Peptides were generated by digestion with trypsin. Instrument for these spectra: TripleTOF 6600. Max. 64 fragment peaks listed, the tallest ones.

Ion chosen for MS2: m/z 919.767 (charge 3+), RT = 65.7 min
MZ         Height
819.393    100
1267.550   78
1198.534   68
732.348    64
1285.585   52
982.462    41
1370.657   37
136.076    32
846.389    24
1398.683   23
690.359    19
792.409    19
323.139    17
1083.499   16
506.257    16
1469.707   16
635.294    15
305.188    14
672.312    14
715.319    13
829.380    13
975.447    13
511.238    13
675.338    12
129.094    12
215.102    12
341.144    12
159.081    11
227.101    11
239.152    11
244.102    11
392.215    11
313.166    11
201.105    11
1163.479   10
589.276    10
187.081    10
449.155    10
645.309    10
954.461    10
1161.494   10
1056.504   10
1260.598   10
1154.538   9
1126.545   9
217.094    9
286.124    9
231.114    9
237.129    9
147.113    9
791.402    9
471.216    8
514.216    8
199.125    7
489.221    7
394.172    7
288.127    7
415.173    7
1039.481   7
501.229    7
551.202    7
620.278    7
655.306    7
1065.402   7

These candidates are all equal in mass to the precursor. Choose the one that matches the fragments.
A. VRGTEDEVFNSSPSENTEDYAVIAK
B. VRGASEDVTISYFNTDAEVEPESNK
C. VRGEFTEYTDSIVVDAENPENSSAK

Pick C, VRGEFTEYTDSIVVDAENPENSSAK. Ion matches (b and y): 1 for A, 1 for B and 15 for C.

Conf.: near certain, 99%
Matched peaks:
136.076 → imm Y
147.113 → y1
215.102 → int. VD
227.101 → int. PE
239.152 → b2-NH3
305.188 → y3
341.144 → int. ENP
392.215 → y4
489.221 → y5-NH3
506.257 → y5
635.294 → y6
690.359 → b6
715.319 → y7-NH3
732.348 → y7
791.402 → a7
819.393 → b7
829.380 → y8-NH3
846.389 → y8
954.461 → a8
975.447 → y9
982.462 → b8
1083.499 → b9
1161.494 → y11
1198.534 → b10
1267.550 → b11-H2O
1285.585 → b11